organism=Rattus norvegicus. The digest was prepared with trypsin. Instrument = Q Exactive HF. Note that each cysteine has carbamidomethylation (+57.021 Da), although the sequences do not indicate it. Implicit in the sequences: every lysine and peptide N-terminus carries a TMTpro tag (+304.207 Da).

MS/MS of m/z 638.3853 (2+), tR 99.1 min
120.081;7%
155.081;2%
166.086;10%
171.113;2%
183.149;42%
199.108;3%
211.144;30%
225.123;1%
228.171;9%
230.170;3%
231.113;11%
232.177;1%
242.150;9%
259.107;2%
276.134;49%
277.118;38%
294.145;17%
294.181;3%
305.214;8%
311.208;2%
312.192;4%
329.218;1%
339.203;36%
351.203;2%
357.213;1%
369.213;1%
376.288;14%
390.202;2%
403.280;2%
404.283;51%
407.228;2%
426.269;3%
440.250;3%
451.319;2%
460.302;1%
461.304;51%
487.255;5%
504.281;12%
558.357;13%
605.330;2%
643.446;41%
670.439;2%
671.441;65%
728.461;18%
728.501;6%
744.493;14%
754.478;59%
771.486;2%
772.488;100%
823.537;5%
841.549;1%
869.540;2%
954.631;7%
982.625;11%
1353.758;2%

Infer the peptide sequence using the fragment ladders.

From precursor m/z 638.3853 and charge 2+, the neutral mass comes to 1274.756 Da.

Reading the y ions from the C-terminus, with water plus a proton (19.018) as the start:
y1 166.086: +147.068 = F
y2 294.145: +128.059 = Q
y3 407.228: +113.083 = L/I
y4 504.281: +97.053 = P
y5 605.330: +101.049 = T
Gap between the last y ion and the whole peptide (MH+): 670.43 = an unresolved gap

b series (read from the N-terminus; start 1.007, a proton):
b1 404.283: +403.276 = V with the terminal +304.21
b2 461.304: +57.021 = G
b3 558.357: +97.053 = P
b4 671.441: +113.084 = L/I
b5 772.488: +101.047 = T
b6 869.540: +97.052 = P
b7 982.625: +113.085 = L/I
Difference between MH+ less water and the last b ion: 275.13 = possibly F + Q

The matching sequence is VGPITPLQF, which has a calculated mass of 1274.756 Da. The steps do not tell L from I, so the letters chosen there are not shown by the ladders.

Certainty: 99%
Peak assignments: 772.488 b5+, 671.441 b4+, 754.478 b5-H2O+, 404.283 b1+, 461.304 b2+, 276.134 y2-H2O+, 183.149 PI-CO internal, 643.446 a4+, 277.118 y2-NH3+, 339.203 PLQ internal, 211.144 PI internal, 294.145 y2+, 744.493 a5+, 376.288 a1+, 558.357 b3+, 504.281 y4+, 982.625 b7+, 166.086 y1+, 242.150 LQ internal, 305.214 cleaved tag, 120.081 imm. F, 954.631 a7+, 487.255 y4-NH3+, 312.192 PIT internal, 440.250 TPLQ internal, 294.181 PIT-H2O internal, 199.108 TP internal, 407.228 y3+, 171.113 TP-CO internal, 869.540 b6+, 390.202 y3-NH3+, 605.330 y5+, 155.081 GP internal, 369.213 GPIT internal, 841.549 a6+